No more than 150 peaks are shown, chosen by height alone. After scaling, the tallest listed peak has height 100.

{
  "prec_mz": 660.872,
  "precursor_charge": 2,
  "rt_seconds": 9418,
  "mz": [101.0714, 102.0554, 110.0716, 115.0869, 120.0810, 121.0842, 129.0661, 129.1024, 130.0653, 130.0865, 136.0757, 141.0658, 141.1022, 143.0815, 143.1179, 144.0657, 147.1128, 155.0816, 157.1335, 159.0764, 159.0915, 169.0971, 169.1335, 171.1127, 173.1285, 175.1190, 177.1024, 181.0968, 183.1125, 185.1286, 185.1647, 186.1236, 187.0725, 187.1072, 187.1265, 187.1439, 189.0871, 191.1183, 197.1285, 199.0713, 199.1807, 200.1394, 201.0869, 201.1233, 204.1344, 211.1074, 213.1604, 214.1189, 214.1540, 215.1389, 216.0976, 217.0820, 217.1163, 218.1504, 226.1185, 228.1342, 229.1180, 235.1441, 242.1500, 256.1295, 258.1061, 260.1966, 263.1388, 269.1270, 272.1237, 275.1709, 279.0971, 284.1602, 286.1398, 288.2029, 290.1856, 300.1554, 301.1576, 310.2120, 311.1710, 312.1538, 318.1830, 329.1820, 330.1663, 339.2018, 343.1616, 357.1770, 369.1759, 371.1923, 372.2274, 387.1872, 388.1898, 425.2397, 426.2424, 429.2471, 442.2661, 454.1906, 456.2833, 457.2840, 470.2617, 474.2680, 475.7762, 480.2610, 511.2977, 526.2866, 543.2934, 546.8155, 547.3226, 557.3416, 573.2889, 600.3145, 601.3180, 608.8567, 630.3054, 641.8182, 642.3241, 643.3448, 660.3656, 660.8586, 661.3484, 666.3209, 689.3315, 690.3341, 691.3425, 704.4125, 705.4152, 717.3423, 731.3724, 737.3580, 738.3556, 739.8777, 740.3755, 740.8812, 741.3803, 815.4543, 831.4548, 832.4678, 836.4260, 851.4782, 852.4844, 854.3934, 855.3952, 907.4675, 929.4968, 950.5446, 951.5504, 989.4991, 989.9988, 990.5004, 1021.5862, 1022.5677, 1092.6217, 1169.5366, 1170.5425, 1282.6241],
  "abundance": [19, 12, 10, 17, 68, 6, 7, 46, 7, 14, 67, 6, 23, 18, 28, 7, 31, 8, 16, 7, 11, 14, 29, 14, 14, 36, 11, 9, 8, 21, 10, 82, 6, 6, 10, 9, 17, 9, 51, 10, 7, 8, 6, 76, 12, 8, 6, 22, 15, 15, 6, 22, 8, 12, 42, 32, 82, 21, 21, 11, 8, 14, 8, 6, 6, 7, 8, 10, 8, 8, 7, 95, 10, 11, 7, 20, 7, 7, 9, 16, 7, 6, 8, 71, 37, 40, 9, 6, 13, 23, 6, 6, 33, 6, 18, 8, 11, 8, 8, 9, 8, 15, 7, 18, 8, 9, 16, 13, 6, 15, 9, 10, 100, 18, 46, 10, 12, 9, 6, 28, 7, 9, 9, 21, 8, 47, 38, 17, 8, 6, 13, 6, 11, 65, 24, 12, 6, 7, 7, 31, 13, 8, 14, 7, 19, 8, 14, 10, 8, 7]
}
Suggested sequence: DLAAVFFK(+57.02)PQK
How sure: fair
Lower-ranked matches: none found
Neutral mass: 1319.729 Da
Annotation:
147.1128	y1+
275.1709	y2+
372.2274	y3+
557.3416	y4+
704.4125	y5+
851.4782	y6+
426.2424	y6++
950.5446	y7+
475.7762	y7++
1021.5862	y8+
511.2977	y8++
1092.6217	y9+
546.8155	y9++
229.1180	b2+
300.1554	b3+
371.1923	b4+
470.2617	b5+
129.1024	y1-H2O+
130.0865	y1-NH3+
211.1074	b2-H2O+
201.1233	a2+
442.2661	a5+
242.1500	internal AAV
318.1830	internal AVF
480.2610	internal FFK(+57.02)
101.0714	imm(Q)
120.0810	imm(F)
121.0842	imm(F) isotope
301.1576	b3+ isotope
705.4152	y5+ isotope
852.4844	y6+ isotope
951.5504	y7+ isotope

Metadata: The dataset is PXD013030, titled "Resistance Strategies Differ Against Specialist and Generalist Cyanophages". Conditions of this sample: organism: Synechococcus; treatment: cyanophage infection. Proteins were digested with trypsin. How were the spectra acquired? On Q Exactive, using HCD.